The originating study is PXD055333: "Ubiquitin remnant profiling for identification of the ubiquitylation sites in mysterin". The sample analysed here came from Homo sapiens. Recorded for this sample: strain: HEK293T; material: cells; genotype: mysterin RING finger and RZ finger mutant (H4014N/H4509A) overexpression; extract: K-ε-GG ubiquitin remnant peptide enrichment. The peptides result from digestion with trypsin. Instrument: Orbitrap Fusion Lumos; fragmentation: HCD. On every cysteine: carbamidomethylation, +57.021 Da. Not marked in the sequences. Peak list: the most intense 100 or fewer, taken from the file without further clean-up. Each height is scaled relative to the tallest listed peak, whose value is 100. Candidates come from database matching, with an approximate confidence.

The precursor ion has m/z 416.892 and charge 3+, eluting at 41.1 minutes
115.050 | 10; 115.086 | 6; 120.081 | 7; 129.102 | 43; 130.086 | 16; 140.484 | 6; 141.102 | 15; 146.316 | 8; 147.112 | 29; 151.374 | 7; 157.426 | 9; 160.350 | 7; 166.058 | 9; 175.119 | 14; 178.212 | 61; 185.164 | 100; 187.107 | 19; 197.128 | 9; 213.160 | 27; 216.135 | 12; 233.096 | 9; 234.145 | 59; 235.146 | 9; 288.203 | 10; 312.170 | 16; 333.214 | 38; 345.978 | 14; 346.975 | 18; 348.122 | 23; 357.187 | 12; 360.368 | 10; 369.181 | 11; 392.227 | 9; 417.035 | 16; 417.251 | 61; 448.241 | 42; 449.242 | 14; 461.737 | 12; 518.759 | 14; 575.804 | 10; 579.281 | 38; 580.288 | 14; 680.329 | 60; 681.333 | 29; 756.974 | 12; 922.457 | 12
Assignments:
129.10  y1-H2O
130.09  y1-NH3
147.11  y1
185.16  a2
187.11  internal VS
213.16  b2
216.14  y2-H2O
233.10  internal TM
234.15  y2
235.15  y2 13C
333.21  y3
348.12  internal TMD
357.19  internal NK[+114.0429]
448.24  y4
449.24  y4 13C
461.74  y7++
518.76  y8++
579.28  y5
580.29  y5 13C
680.33  y6
681.33  y6 13C
Rank 1: VLNK[+114.0429]TMDVSK (confidence 99%)
Modified residues: a diglycine remnant of ubiquitin on K4 | Chemical formula: C52H93N15O18S | Calculated monoisotopic mass: 1247.6544 Da | Explained intensity: 63% | Cleavages seen: 8 of 9 | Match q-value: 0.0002 | Order taken from the database: V1-L2